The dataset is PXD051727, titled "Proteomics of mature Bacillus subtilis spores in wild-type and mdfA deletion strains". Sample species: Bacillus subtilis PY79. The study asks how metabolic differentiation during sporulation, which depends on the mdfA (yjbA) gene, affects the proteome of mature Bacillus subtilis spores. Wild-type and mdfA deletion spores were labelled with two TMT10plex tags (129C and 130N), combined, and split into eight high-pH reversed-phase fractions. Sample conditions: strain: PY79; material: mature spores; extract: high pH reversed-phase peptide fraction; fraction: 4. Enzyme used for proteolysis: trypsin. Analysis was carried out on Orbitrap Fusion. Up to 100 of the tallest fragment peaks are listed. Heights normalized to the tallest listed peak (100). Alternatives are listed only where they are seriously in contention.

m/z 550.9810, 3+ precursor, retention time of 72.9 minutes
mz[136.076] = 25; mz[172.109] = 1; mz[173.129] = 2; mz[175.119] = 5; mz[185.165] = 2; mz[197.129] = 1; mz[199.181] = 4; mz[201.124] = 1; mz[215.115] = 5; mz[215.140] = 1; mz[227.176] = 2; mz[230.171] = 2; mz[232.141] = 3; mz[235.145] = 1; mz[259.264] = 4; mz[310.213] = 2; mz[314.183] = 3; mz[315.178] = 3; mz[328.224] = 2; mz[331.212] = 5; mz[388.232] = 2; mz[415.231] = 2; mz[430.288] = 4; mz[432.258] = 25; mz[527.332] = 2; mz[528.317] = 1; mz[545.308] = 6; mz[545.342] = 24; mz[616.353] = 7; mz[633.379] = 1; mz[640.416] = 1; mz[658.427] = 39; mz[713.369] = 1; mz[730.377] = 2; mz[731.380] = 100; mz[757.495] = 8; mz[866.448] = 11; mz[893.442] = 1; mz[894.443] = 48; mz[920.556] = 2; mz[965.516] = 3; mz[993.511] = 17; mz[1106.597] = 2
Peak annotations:
175.119,y1
232.141,y2
432.258,y4
545.342,y5
658.427,y6
757.495,y7
920.556,y8
430.288,b2
616.353,b4
731.380,b5
894.443,b6
993.511,b7
1106.597,b8
215.115,y2-NH3
314.183,y3-NH3
415.231,y4-NH3
527.332,y5-H2O
528.317,y5-NH3
640.416,y6-H2O
713.369,b5-H2O
866.448,a6
965.516,a7
173.129,TV-CO internal
197.129,IT-H2O internal
199.181,LI-CO internal
201.124,TV internal
215.140,IT internal
227.176,LI internal
310.213,LIT-H2O internal
328.224,LIT internal
136.076,immonium Y
230.171,whole tag
Suggested sequence: (+229.16)-TVDADYVLITVGR
Match confidence: secure
Formula: C71[13C]4H124N17[15N]O23
Precursor mass error: +1.2 ppm
Share of listed intensity explained: 93%
Bond coverage: 9 of 12
Taxon: Bacillus subtilis